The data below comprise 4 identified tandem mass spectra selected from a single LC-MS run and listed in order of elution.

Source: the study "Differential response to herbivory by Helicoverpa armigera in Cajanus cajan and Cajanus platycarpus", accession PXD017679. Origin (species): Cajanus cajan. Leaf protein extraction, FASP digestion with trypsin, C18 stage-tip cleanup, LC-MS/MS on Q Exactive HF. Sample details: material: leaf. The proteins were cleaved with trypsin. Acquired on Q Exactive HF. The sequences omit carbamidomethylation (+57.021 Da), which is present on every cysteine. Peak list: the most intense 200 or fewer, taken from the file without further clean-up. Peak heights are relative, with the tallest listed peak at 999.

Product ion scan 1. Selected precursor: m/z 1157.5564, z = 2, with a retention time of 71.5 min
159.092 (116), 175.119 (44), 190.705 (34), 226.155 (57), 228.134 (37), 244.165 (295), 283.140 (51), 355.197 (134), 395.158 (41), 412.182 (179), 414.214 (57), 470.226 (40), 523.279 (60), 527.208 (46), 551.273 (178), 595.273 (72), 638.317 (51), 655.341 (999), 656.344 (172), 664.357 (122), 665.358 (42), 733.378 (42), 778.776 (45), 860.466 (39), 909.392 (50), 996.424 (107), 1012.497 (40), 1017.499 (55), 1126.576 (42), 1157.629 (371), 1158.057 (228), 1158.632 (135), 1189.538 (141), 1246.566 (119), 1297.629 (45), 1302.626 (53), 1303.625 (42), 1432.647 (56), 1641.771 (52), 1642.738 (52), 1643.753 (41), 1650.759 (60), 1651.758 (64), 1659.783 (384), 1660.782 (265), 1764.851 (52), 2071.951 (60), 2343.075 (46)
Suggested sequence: NLWHLSHEGDILEDPANEPK (0.90)
Elemental formula: C102H152N28O34 | Matched intensity: 73% | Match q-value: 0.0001 | Residues the ladder does not order: N1-L2, S6-E8, G9-D10, L12-D14, P15-E18, P19-K20
Interpreted peaks: y2 at 244.165, y6 at 655.341, y9 at 1012.497, y12 at 1297.629, y15 at 1650.759, b2 at 228.134, b3 at 414.214, b4 at 551.273, b5 at 664.357, b8 at 1017.499, b10 at 1189.538, b10^2+ at 595.273, b11 at 1302.626, b14 at 1659.783, y2-H2O at 226.155, y3-H2O at 355.197, y4-NH3 at 470.226, y6-NH3 at 638.317, b6-H2O at 733.378, b14-H2O at 1641.771, b14-NH3 at 1642.738, a4 at 523.279, PAN internal at 283.140, PANE internal at 412.182, immonium W at 159.092, y6 iso1 at 656.344, b5 iso1 at 665.358, b11 iso1 at 1303.625, b14-NH3 iso1 at 1643.753, y15 iso1 at 1651.758, b14 iso1 at 1660.782

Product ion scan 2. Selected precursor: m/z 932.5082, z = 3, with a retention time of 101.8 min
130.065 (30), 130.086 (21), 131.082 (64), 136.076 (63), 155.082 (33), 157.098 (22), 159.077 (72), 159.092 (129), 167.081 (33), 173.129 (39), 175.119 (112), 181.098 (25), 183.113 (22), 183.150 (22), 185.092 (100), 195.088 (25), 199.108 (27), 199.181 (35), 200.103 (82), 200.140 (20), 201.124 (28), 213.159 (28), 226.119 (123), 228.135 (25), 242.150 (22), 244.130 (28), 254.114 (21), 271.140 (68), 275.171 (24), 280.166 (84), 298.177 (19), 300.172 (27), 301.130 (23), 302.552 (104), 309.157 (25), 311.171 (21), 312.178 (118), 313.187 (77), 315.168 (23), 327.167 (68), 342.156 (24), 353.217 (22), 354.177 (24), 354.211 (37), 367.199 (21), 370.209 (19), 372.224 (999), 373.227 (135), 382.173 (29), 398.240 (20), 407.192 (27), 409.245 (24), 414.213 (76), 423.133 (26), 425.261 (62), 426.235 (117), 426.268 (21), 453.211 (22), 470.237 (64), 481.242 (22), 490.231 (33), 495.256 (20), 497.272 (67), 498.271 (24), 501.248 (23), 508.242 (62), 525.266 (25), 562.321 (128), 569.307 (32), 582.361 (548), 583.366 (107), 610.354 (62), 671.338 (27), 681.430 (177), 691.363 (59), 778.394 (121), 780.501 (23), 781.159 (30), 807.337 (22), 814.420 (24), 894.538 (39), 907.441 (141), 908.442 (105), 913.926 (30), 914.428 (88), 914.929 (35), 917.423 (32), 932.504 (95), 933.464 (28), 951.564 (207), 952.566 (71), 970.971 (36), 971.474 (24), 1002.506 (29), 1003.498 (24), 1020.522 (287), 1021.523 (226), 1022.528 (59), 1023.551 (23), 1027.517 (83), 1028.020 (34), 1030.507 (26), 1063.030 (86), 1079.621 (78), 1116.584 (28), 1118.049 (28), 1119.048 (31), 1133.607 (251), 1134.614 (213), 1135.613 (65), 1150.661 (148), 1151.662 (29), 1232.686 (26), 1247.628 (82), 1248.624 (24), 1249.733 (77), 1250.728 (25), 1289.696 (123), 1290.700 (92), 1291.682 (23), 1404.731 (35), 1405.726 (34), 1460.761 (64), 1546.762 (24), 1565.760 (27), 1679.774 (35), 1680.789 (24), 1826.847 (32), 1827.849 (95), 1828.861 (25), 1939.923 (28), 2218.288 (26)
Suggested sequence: YDKTPTQVSLNWLVAQGNVVPIPGAK (0.99)
Elemental formula: C128H203N33O37 | Matched intensity: 49% | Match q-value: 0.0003 | Residues the ladder does not order: Y1-K3, P5-N11, W12-L13, P21-I22, A25-K26
Interpreted peaks: y3 at 275.171, y4 at 372.224, y6 at 582.361, y7 at 681.430, y8 at 780.501, y9 at 894.538, y10 at 951.564, y11 at 1079.621, y12 at 1150.661, y13 at 1249.733, b3 at 407.192, b4 at 508.242, b11 at 1247.628, b24^2+ at 1289.696, y1-NH3 at 130.086, y2-H2O at 200.140, y2-NH3 at 201.124, y4-H2O at 354.211, y13-NH3 at 1232.686, b4-H2O at 490.231, b14-H2O^2+ at 814.420, prec^3+ at 932.504, PG internal at 155.082, TP-H2O internal at 181.098, TP internal at 199.108, AQ internal at 200.103, LV internal at 213.159, PGA internal at 226.119, QV internal at 228.135, DK internal at 244.130, GNV internal at 271.140, WL internal at 300.172, NW internal at 301.130, PTQ-H2O internal at 309.157, NVV internal at 313.187, QVS internal at 315.168, PTQ internal at 327.167, GNVV internal at 370.209, LNW internal at 414.213, PTQV internal at 426.235, SLNW internal at 501.248, immonium Y at 136.076, immonium W at 159.092, y4 iso1 at 373.227, y6 iso1 at 583.366, y10 iso1 at 952.566, y12 iso1 at 1151.662, b11 iso1 at 1248.624, y13 iso1 at 1250.728

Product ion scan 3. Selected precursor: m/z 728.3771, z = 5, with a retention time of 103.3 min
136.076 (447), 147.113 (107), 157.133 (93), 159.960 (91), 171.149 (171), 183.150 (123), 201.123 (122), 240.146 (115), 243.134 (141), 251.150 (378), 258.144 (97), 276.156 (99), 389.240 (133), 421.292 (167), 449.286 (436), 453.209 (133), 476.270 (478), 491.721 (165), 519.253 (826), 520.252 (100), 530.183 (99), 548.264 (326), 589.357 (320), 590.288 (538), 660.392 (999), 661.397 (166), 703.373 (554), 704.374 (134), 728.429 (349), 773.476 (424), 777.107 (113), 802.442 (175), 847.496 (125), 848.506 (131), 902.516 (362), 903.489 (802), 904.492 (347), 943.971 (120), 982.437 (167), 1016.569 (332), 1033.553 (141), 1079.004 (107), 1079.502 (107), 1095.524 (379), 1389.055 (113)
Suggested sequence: VVLHPITSPPSEFEHSEKGDALYAMELALSLEK (0.90)
Elemental formula: C164H257N39O52S | Matched intensity: 47% | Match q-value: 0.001 | Residues the ladder does not order: V1-H4, P5-S8, P9-E17, K18-A24
Interpreted peaks: y1 at 147.113, y2 at 276.156, y3 at 389.240, y4 at 476.270, y5 at 589.357, y6 at 660.392, y7 at 773.476, y8 at 902.516, y9 at 1033.553, b4 at 449.286, b8 at 847.496, b17^2+ at 943.971, y2-H2O at 258.144, a2 at 171.149, a4 at 421.292, LS internal at 201.123, EL internal at 243.134, LH internal at 251.150, immonium Y at 136.076, y6 iso1 at 661.397, b8 iso1 at 848.506

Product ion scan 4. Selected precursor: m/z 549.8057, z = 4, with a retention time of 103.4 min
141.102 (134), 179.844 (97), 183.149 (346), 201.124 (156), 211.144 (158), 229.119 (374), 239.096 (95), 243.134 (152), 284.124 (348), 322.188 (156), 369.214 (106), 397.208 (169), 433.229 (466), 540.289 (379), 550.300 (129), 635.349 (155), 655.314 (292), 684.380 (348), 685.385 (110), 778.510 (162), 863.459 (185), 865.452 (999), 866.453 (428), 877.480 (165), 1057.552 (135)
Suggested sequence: VEIAHIAELIELPIDHVER (0.90)
Elemental formula: C99H162N26O30 | Matched intensity: 66% | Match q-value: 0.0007 | Residues the ladder does not order: V1-E2, I3-E8, L9-L12, P13-I14, H16-R19
Interpreted peaks: y4 at 540.289, y5 at 655.314, y7 at 865.452, y7^2+ at 433.229, b2 at 229.119, b8 at 863.459, a2 at 201.124, LP-CO internal at 183.149, LP internal at 211.144, EI internal at 243.134, IAH internal at 322.188, y7 iso1 at 866.453